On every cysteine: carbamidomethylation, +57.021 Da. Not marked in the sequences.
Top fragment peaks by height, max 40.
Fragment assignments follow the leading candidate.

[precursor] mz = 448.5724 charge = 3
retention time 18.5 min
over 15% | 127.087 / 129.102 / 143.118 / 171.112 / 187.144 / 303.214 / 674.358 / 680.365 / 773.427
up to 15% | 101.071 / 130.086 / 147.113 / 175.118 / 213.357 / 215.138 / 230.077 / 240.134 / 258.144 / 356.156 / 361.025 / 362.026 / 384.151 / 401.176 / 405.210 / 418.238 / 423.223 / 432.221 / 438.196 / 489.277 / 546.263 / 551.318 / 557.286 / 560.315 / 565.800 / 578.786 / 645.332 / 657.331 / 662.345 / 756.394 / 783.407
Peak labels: 147.113 = y1+; 303.214 = y2+; 418.238 = y3+; 489.277 = y4+; 560.315 = y5+; 674.358 = y6+; 773.427 = y7+; 171.112 = b2+; 129.102 = y1-H2O+; 130.086 = y1-NH3+; 657.331 = y6-NH3+; 756.394 = y7-NH3+; 578.786 = y10-NH3++; 143.118 = a2+; 258.144 = a3+; 230.077 = internal DN; 401.176 = internal DNK[Carbamyl]
Interpretation: AVDNK[Carbamyl]VNAADRK - 0.45; alternatively [Carbamyl]-AVDNKVNAADRK - 0.40
Positional isomers that this scan does not fully resolve.
Protein match: Protein sleepless (DPMN_165756, A0A9D4EVI0)
Location: 58-69
Taxon: Dreissena polymorpha
Precursor neutral mass: 1342.695 Da

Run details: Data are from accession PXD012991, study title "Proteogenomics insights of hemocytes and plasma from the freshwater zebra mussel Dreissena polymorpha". Organism: Dreissena polymorpha. Proteogenomic study of zebra mussel hemolymph combining RNA-seq-derived protein databases with shotgun proteomics to discover immune proteins in hemocytes and plasma. Four hemolymph-derived protein samples were analysed. Cleavage enzyme: trypsin. Spectrometer: Q Exactive.